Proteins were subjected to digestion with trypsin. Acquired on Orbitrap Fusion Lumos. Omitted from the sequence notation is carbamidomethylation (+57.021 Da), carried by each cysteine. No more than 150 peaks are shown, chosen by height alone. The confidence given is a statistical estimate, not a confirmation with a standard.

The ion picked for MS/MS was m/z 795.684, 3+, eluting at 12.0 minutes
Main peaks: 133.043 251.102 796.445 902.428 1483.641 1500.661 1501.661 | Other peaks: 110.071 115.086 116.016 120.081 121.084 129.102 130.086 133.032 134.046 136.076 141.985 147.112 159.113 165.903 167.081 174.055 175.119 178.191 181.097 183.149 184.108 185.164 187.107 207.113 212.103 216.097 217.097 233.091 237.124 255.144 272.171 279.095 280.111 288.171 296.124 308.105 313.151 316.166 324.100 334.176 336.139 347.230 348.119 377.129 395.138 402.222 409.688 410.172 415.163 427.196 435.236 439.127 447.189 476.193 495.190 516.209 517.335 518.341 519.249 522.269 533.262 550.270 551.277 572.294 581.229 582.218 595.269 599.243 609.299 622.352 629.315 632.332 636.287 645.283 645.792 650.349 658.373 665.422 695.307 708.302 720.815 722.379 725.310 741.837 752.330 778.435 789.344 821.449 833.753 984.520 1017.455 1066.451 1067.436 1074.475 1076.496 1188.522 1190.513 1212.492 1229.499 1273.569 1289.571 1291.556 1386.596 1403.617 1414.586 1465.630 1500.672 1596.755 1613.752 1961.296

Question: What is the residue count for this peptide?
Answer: Number of residues: 20.

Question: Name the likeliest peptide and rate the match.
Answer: DYCFSVIPNTNGDICGHYPR (high)

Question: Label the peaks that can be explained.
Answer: 175.119 y1, 272.171 y2, 435.236 y3, 572.294 y4, 629.315 y5, 789.344 y6, 902.428 y7, 1017.455 y8, 1074.475 y9, 1188.522 y10, 1289.571 y11, 645.283 y11^2+, 1403.617 y12, 1500.661 y13, 1613.752 y14, 279.095 b2, 439.127 b3, 255.144 y2-NH3, 636.287 y11-H2O^2+, 1386.596 y12-NH3, 741.837 y13-H2O^2+, 251.102 a2, 159.113 SV-CO internal, 184.108 PN-CO internal, 187.107 SV internal, 212.103 PN internal, 216.097 NT internal, 280.111 CF-CO internal, 308.105 CF internal, 313.151 PNT internal, 316.166 FSV-H2O internal, 324.100 YC internal, 334.176 FSV internal, 377.129 CFS-H2O internal, 395.138 CFS internal, 427.196 PNTN internal, 599.243 PNTNGD internal, 110.071 immonium H, 120.081 immonium F, 133.043 immonium C(cam), 136.076 immonium Y, 121.084 immonium F iso1, 134.046 immonium C(cam) iso1, 1501.661 y13 iso1

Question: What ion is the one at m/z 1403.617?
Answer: m/z: 1403.617 | Ion: y12 | Description: the last 12 residues (NTNGDICGHYPR), charge 1+

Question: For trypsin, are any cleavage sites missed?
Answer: No site was missed.

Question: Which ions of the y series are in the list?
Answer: y1, y2, y3, y4, y5, y6, y7, y8, y9, y10, y11, y12, y13 and y14.